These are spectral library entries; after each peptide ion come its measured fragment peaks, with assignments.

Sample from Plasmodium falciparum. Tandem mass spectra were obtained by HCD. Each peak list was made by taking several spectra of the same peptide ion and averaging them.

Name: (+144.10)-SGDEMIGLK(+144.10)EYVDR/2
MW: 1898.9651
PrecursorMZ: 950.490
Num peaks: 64
110.071 27
129.102 9
136.076 34 imm(Y)
145.108 32 whole tag
145.114 16
158.092 8 y1-NH3
175.119 96 y1
204.145 6 a1
214.119 6
226.119 6
228.134 6
228.183 16
232.141 11 b1
244.093 7
259.152 5
273.120 5 y2-NH3
290.146 7 y2
291.215 66
301.199 7
306.189 5
332.205 7
389.215 6 y3
402.186 7
402.248 9 internal-K(+144.10)E
404.190 100 b3
443.311 7 internal-GLK(+144.10)
505.238 10 a4
531.229 5
533.233 74 b4
552.279 27 y4
562.316 7 y8++
572.355 7 internal-GLK(+144.10)E
610.333 5 b9++
618.857 5 y9++
636.279 15 a5
664.274 54 b5
674.856 6 b10++
681.321 12 y5
684.378 6 y10++
735.417 6
739.895 5 y11-H2O++
748.900 13 y11++
756.386 4 b11++
777.356 14 b6
779.409 8
816.482 4
834.378 17 b7
834.481 4
890.435 6
920.472 5
941.488 11 precursor-H2O++
947.461 4 b8
953.518 13 y6
1062.595 6
1066.609 6 y7
1106.597 5 y8-NH3
1123.624 43 y8
1219.672 5 b9
1236.708 15 y9
1322.680 4
1367.756 10 y10
1496.793 12 y11
1668.848 5 y13
1755.873 17
Estimated probability: 99%

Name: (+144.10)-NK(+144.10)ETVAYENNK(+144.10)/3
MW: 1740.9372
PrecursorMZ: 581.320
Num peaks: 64
136.076 26 imm(Y)
145.108 14 whole tag
228.182 6
266.179 6 b2++
291.215 46 y1
316.701 16
330.699 31 b3++
339.928 5
340.931 6
359.209 24
359.940 6
367.226 13
371.216 5
371.717 7
372.218 60 b4-H2O++
378.247 5
381.223 32 b4++
387.249 8 y2-H2O
388.231 13 y2-NH3
388.269 7
394.746 19
402.249 6 internal-K(+144.10)E
405.258 32 y2
407.755 10
408.744 14
412.919 5
416.760 43
421.752 21 b5-H2O++
430.261 8
430.757 49 b5++
457.271 6 b6-H2O++
465.275 6
465.775 10
466.276 100 b6++
502.274 20 y3-NH3
519.300 84 y3
533.810 16
547.810 20 b7++
559.347 8
566.315 7
569.974 6
574.982 10
575.316 25 precursor-H2O+++
575.645 56 precursor-NH3+++
598.335 5
599.327 6
612.329 32 b8++
630.333 27 y4-H2O
631.316 19 y4-NH3
648.343 65 y4
660.392 10 b3
669.855 7
717.409 6
727.363 8
735.893 6
743.430 21 b4-H2O
761.442 7 b4
791.414 5
799.423 17
811.407 40 y5
860.508 16 b5
865.419 6 y6-NH3
882.443 31 y6
931.545 24 b6
Estimated probability: 99%

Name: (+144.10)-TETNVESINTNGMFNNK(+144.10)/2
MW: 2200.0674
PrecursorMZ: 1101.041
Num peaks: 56
100.465 7
103.103 9
105.593 6
110.071 10
122.351 7
125.743 7
129.228 8
148.030 8
187.228 9
218.158 13 a1
218.400 8
220.060 8
241.320 8
246.154 22 b1
279.758 8
291.213 24 y1
331.538 8
346.073 7
375.197 31 b2
388.251 10
399.085 7
405.254 23 y2
414.687 8
422.702 8
458.231 19 b3-H2O
476.243 13 b3
477.794 9
519.296 30 y3
537.141 8
559.678 8
572.272 9 b4-H2O
579.236 8
590.286 100 b4
661.359 14 a5
666.366 16 y4
689.351 41 b5
724.475 8
797.406 14 y5
818.391 38 b6
854.427 83 y6
887.436 23
905.421 21 b7
969.453 25 y16-H2O++
980.497 9
1000.492 12 b8-H2O
1024.754 12
1070.521 11
1077.376 9
1093.526 11
1153.050 7
1167.530 14
1175.522 8
1184.547 15
1244.992 8
1482.034 10
1991.864 10
Estimated probability: 99%

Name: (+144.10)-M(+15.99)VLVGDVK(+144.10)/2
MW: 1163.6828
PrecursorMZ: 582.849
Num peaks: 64
110.071 4
136.076 6
145.109 14 whole tag
163.119 4
291.216 22 y1
388.713 4
390.284 39 y2
401.264 4
402.248 11
409.739 5
414.733 6
419.275 4
423.249 4
440.301 5 b3-CH4SO
445.254 7
454.260 4
459.276 7
464.272 8
467.790 7
477.242 10
481.788 5
487.298 6 y3-H2O
503.308 5
504.297 7 b3
508.791 4
510.302 5
510.802 70
517.305 10
517.799 7
526.311 26
534.302 6
550.350 5
550.850 38 precursor-CH4SO++
557.328 6
560.324 15
560.828 22
561.841 11
562.333 20 y4
573.849 5 precursor-H2O++
574.341 19 precursor-NH3++
576.307 9
578.000 4
597.312 5
603.368 4 b4
605.338 8
608.377 4
661.402 11 y5
701.385 4
711.417 8 b6-CH4SO
746.273 6
752.406 6
774.497 5
775.407 5 b6
790.469 6
818.463 6
861.507 5
873.558 4 y7
889.498 6
907.513 13
953.480 9
956.586 6
976.569 4
1019.592 4
1020.596 100
Estimated probability: 99%

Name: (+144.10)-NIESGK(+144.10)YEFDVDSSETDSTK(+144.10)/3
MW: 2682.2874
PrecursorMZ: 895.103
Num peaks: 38
110.071 9
122.081 5
133.064 7
136.075 23 imm(Y)
145.108 42 whole tag
149.023 5
195.098 7
228.182 22
231.156 11 a1
259.151 70 b1
291.214 76 y1
372.236 25 b2
392.262 36 y2
459.267 15 b6++
479.294 94 y3
501.278 24 b3
526.804 20
540.799 14 b7++
591.322 7
594.322 23 y4
605.320 42 b8++
664.859 8
678.854 10 b9++
695.367 38 y5
736.368 100 b10++
773.425 17
786.404 5
843.416 23 b12++
884.426 7
911.442 13 y7
971.456 10
998.475 34 y8
1092.512 12
1113.497 31 y9
1212.567 17 y10
1213.581 21 y10 13C
1270.095 15
1327.608 24
Estimated probability: 99%

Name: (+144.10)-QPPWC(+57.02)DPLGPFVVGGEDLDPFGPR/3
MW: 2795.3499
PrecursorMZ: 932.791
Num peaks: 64
110.072 3
127.087 5 internal-GP-CO
136.076 6
145.108 4 whole tag
147.113 3
155.082 11 internal-GP
159.092 3 imm(W)
173.523 5
175.108 3
183.149 4
215.139 4
217.134 30 internal-PF-CO
218.150 6
229.155 3
245.129 18 internal-PF
268.166 4 internal-PLG
273.168 10 b1
274.156 12
291.215 5
302.151 12 internal-GPF
316.203 4
329.195 6 y3
331.234 4
344.198 10 internal-PFV
361.184 8
374.227 3
401.220 5 y7++
444.319 3
458.312 4
484.293 4
486.305 14
512.287 3 internal-PLGPF
513.237 8
533.232 12
541.226 3 internal-PPWC(+57.02)
556.287 5 y5-NH3
573.316 100 y5
598.289 7
630.842 3
646.815 5
649.338 4
653.354 7 b4
656.251 18 internal-PPWC(+57.02)D
661.299 3
688.391 11
702.826 6
706.355 4
711.833 5
776.319 4
801.432 7 y7
813.387 5 b5
838.390 5
866.388 8
916.452 8 y8
923.404 6
928.412 26 b6
1061.452 12
1102.517 13 y10
1138.551 18 b8
1159.540 35 y11
1195.570 20 b9
1208.521 4
1258.610 19 y12
1333.734 3
Estimated probability: 99%